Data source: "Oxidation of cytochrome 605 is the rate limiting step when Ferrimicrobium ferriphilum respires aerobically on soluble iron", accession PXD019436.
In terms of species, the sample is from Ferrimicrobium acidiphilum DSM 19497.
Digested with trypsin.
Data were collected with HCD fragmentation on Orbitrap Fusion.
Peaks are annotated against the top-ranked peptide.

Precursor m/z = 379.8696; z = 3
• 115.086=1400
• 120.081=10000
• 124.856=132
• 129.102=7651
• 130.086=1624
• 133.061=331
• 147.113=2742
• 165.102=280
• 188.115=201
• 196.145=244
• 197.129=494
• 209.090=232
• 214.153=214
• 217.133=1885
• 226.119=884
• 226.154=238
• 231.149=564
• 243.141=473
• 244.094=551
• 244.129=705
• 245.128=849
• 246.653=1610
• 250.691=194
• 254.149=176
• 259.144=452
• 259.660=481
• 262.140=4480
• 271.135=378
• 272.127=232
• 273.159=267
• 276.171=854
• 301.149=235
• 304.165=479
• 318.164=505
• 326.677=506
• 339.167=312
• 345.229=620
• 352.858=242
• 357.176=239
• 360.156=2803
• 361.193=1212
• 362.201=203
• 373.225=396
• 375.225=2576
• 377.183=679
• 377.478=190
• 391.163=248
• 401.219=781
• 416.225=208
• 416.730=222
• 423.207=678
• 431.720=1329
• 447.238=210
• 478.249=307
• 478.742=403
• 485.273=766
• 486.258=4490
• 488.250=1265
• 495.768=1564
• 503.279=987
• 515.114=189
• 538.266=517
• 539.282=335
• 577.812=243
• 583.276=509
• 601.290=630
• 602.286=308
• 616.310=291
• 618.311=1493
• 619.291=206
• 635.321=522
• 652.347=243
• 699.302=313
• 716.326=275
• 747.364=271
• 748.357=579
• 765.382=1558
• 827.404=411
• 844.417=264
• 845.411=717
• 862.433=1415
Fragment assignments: 147.113 y1 +K, 262.140 y2 +D, 375.225 y3 +I, 188.115 y3++, 503.279 y4 +Q, 618.311 y5 +D, 765.382 y6 +F, 862.433 y7 +P, 431.720 y7++, 495.768 y8++ +K, 276.171 b2 +FK, 373.225 b3 +P, 635.321 b5 +FD, 318.164 b5++, 129.102 y1-H2O, 130.086 y1-NH3, 244.129 y2-H2O, 485.273 y4-H2O, 486.258 y4-NH3, 243.141 y4-H2O++, 601.290 y5-NH3, 301.149 y5-NH3++, 747.364 y6-H2O, 748.357 y6-NH3, 844.417 y7-H2O, 845.411 y7-NH3, 423.207 y7-NH3++, 259.144 b2-NH3, 345.229 a3, 217.133 int(PF-CO), 226.154 int(KP), 244.094 int(DQ), 245.128 int(PF), 357.176 int(DQI), 360.156 int(PFD), 391.163 int(FDQ), 488.250 int(KPFD), 716.326 int(PFDQID), 120.081 immonium F
Putative IDs:
1. FKPFDQIDK | 0.99
Mods: none
Molecular formula: C54H80N12O15
Precursor mass error: +0.3 ppm
Bonds covered: 8 of 8
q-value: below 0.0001
Protein match: Elongation factor Tu (tuf, A0A0D8FWX0)
Location: 45-53
Residues whose order the peaks leave open: none